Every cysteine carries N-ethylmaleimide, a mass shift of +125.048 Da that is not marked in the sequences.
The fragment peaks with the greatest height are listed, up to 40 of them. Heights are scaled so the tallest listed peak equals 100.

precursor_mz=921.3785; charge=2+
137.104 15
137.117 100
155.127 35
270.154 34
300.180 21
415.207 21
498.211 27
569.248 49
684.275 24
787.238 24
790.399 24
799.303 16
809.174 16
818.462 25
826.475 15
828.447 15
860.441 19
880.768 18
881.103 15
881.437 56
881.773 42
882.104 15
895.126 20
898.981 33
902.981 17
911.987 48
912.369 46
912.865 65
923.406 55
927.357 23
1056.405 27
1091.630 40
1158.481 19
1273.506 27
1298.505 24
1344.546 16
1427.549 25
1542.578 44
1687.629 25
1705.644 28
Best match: K[+8.0142]YDENQEQDDACDK[+8.0142], probability 0.99
Modified residues: a heavy SILAC label on K1 and a heavy SILAC label on K14
Precursor mass error: +1.7 ppm
Matched intensity: 58%
Cleavages seen: 12 of 13
Source protein: Kinesin light chain (Klc, P46824)
Organism: Drosophila melanogaster
Order not shown by the fragments: N5-Q6
Identified fragments:
155.13 → y1
270.15 → y2
498.21 → y3
569.25 → y4
684.28 → y5
799.30 → y6
927.36 → y7
1056.41 → y8
1298.51 → y10
1427.55 → y11
1542.58 → y12
1705.64 → y13
300.18 → b2
415.21 → b3
1158.48 → b9
1273.51 → b10
1344.55 → b11
1687.63 → b13
137.12 → y1-H2O
912.37 → precursor-H2O++
912.87 → precursor-NH3++

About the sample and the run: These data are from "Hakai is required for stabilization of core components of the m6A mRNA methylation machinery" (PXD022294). The sample derives from Drosophila melanogaster. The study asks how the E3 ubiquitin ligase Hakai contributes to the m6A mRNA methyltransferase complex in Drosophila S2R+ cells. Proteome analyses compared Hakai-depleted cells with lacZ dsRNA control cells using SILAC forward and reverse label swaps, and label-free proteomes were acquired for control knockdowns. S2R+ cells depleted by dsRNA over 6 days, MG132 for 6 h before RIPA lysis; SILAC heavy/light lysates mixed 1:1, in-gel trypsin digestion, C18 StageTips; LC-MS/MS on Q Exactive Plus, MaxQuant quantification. Conditions of this sample: strain: S2R+; material: cells; silac mix: Hakai knockdown (heavy) vs lacZ control knockdown (light), forward. Digestion of the proteins employed trypsin. Instrument and fragmentation method: Q Exactive Plus, HCD.